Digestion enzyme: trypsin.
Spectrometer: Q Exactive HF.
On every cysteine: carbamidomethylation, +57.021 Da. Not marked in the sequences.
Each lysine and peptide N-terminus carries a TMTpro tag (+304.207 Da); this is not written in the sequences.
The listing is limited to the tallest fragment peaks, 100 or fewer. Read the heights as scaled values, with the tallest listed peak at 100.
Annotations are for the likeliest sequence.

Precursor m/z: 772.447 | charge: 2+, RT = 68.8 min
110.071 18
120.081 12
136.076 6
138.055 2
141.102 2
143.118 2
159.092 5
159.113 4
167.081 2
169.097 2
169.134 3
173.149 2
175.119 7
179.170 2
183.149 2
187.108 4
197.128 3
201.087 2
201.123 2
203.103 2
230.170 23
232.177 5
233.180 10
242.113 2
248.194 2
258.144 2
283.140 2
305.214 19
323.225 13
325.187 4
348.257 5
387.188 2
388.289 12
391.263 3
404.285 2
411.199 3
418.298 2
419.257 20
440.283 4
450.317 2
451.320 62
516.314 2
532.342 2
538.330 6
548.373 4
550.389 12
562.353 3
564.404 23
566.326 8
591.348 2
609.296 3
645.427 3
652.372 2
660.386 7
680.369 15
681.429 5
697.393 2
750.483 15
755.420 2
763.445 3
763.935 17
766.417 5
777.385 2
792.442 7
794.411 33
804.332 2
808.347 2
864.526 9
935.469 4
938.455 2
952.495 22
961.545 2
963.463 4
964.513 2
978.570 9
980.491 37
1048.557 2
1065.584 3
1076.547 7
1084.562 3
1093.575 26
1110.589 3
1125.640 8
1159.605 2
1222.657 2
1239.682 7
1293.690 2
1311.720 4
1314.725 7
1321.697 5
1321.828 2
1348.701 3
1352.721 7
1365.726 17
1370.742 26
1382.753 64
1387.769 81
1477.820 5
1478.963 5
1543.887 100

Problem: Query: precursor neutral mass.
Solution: With 1.00728 as the proton mass, (m/z − 1.00728) × 2 = 1542.879 Da.

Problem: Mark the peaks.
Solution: 451.320 -> y1 | 564.404 -> y2 | 750.483 -> y3 | 864.526 -> y4 | 978.570 -> y5 | 1125.640 -> y6 | 419.257 -> b1 | 566.326 -> b2 | 680.369 -> b3 | 794.411 -> b4 | 980.491 -> b5 | 1093.575 -> b6 | 961.545 -> y5-NH3 | 777.385 -> b4-NH3 | 963.463 -> b5-NH3 | 1076.547 -> b6-NH3 | 391.263 -> a1 | 538.330 -> a2 | 652.372 -> a3 | 766.417 -> a4 | 952.495 -> a5 | 1065.584 -> a6 | 763.445 -> parent-H2O 2+ | 763.935 -> parent-NH3 2+ | 1543.887 -> parent | 120.081 -> imm. F | 159.092 -> imm. W | 305.214 -> cleaved tag

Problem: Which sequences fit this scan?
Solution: {"NFNNWIK": 0.99}

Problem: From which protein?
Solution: mRNA cap guanine-N(7) methyltransferase (Rnmt, Q5U2U7), residues 159 to 165.